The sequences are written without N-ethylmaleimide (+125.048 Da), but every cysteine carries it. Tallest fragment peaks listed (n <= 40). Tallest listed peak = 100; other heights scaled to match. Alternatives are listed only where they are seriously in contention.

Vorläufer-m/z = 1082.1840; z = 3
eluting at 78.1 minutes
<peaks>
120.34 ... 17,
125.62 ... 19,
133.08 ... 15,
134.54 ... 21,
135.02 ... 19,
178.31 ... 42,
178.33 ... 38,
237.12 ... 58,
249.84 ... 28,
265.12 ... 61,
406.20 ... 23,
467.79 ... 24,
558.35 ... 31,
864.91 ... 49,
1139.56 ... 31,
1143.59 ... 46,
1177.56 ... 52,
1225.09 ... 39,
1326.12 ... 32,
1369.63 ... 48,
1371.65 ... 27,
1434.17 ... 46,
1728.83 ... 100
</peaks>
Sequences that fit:
  TYIESSDYPLPHIPPEIDPTNAESFQQR (confidence 90%)
Modifications: none; Elemental formula: C145H214N36O49; Explained intensity: 61%; Bond coverage: 8 of 27; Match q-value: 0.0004; Source protein: Transcriptional adapter 2 (FGENESH: predicted gene_2.31, A0A0K3CCV7); Organism: Rhodotorula toruloides; Precursor neutral mass: 3243.530 Da; Order not shown by the fragments: T1-Y2, S6-D7, P9-I13, P14-D18, P19-R28
Peak annotations:
237.12 → a2
265.12 → b2
864.91 → y15^2+
1143.59 → y20^2+
1177.56 → y10
1225.09 → y21^2+
1326.12 → y23^2+
1369.63 → y24^2+
1434.17 → y25^2+
1728.83 → y15

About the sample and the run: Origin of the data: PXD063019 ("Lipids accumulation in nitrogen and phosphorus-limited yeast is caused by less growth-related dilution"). The study covers Yarrowia lipolytica and Rhodotorula toruloides. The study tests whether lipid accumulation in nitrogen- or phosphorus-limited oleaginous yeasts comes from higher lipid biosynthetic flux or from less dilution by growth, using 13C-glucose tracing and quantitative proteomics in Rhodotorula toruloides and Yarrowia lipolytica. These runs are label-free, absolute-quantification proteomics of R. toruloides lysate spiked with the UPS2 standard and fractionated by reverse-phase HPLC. Conditions of this sample: strain: IFO0880; material: cells; method: label-free data-dependent acquisition, Orbitrap Fusion Lumos. The sample was digested using trypsin. Ions fragmented via HCD.